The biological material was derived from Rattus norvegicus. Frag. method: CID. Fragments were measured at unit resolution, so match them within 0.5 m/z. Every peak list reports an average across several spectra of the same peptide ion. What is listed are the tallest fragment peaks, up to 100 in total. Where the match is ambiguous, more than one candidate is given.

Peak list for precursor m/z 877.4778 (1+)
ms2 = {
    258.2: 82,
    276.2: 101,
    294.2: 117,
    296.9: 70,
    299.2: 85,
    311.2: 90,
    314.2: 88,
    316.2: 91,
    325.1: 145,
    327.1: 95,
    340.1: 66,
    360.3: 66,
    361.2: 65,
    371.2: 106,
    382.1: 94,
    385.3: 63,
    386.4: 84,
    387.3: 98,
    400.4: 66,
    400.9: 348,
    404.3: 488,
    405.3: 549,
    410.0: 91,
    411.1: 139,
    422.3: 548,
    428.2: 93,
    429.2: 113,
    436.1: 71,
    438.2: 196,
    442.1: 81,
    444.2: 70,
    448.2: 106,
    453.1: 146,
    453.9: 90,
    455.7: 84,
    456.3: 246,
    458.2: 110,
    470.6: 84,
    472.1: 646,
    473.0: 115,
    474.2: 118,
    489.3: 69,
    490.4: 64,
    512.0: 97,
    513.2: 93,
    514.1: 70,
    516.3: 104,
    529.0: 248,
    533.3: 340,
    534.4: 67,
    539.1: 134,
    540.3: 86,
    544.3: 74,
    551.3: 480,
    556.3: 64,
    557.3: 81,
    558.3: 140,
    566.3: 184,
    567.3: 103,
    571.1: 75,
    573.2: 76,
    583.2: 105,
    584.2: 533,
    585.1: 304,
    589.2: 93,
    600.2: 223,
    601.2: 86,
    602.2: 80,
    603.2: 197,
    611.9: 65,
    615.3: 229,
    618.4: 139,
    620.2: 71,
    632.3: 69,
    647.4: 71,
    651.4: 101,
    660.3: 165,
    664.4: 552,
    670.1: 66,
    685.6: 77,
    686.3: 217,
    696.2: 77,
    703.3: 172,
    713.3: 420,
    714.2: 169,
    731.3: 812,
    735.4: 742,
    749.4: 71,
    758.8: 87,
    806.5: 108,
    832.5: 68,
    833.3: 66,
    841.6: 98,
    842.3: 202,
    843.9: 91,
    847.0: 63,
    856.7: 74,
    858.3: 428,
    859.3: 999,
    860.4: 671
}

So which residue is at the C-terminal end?
K = lysine.

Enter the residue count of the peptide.
Length: 8 residues.

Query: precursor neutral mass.
With 1.00728 as the proton mass, (m/z − 1.00728) × 1 = 876.471 Da.

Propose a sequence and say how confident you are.
- AAALEQFK, 99%

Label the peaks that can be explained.
y2-H2O	276.2
y2	294.2
a4	299.2
y3-H2O	404.3
y3-NH3	405.3
y3	422.3
b5-H2O	438.2
b5	456.3
y4-H2O	533.3
y4-H2O 13C	534.4
y4	551.3
b6-H2O	566.3
b6	584.2
y5	664.4
b7-H2O	713.3
b7-H2O 13C	714.2
b7	731.3
y6	735.4
y7	806.5

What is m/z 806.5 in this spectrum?
That's y7 at m/z 806.5, in other words the last 7 residues (AALEQFK), charge 1+.